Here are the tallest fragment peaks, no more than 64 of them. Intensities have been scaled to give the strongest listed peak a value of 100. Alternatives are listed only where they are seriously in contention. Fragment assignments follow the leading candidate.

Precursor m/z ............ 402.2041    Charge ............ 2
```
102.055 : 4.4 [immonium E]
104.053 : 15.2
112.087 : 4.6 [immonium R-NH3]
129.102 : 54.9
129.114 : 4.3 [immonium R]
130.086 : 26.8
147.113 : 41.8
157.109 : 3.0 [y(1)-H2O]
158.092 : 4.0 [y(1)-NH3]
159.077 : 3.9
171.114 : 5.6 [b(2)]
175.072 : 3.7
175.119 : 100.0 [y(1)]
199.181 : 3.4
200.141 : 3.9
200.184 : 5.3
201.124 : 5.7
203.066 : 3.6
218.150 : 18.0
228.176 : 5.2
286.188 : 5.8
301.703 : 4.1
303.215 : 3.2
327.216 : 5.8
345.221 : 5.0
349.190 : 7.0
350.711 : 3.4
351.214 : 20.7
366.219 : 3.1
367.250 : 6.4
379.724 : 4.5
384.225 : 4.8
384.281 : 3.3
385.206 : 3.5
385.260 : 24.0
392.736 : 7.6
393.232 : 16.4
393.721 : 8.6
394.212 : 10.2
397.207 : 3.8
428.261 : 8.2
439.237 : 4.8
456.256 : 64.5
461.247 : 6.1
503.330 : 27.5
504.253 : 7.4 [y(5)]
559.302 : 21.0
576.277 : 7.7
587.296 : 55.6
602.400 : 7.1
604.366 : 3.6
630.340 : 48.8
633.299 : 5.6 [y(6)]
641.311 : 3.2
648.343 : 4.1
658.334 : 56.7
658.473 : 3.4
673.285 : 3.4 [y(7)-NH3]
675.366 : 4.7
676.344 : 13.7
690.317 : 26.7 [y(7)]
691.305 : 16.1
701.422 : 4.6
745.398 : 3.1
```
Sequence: LGENSGAR (prob. 0.80); other (prob. 0.20)
Precursor neutral mass: 802.394 Da
Likely interfering peptide: RAVEMAK [z=2] - 147.113 -> y(1) | 218.150 -> y(2) | 327.216 -> b(3) | 349.190 -> y(3) | 456.256 -> b(4) | 587.296 -> b(5) | 648.343 -> y(6) | 658.334 -> b(6)

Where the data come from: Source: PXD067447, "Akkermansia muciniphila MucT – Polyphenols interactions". Biological source: Akkermansia muciniphila ATCC BAA-835. Sample details: strain: MucT (ATCC BAA-835); material: cells; medium: basal medium; treatment: vehicle control; time: 12 h. For digestion, trypsin was used. Tandem mass spectra were obtained on Orbitrap Exploris 480 by means of HCD fragmentation.